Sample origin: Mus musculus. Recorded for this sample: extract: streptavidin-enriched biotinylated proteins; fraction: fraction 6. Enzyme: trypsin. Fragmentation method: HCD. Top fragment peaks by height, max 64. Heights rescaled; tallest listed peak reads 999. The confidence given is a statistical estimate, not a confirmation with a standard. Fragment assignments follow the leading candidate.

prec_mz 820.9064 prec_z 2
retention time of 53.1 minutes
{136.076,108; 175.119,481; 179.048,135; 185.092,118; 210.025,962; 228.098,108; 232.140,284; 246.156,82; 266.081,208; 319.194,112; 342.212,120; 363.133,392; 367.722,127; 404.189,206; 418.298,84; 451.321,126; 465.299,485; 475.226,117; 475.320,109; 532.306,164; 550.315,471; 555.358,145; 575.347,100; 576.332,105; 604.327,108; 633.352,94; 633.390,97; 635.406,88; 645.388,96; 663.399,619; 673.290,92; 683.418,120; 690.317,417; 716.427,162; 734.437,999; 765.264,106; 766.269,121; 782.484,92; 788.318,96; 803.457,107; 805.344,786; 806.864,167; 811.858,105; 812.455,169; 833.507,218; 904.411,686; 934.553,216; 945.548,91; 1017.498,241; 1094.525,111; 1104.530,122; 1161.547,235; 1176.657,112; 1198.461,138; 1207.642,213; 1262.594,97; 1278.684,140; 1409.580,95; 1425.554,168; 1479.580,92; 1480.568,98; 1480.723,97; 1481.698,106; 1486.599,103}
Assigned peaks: y1 179.048 | y2 266.081 | y3 363.133 | b1 418.298 | b2 555.358 | b3 683.418 | b4 782.484 | b5 945.548 | b7 1207.642 | b7^2 604.327 | b8 1278.684 | immonium Y 136.076
Best match: (+304.21)-LHQVYFDAPSC(+57.02) - 90%
Monoisotopic mass: 1639.7989 Da; Precursor mass error: -0.4 ppm; Share of listed intensity explained: 14%; Bonds covered: 9 of 10; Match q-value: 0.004; Protein match: Synaptophysin (Syp, Q62277); Protein positions: 77-87; Species: Mus musculus; Specificity: one end was not made by the enzyme; Order not shown by the fragments: F6-D7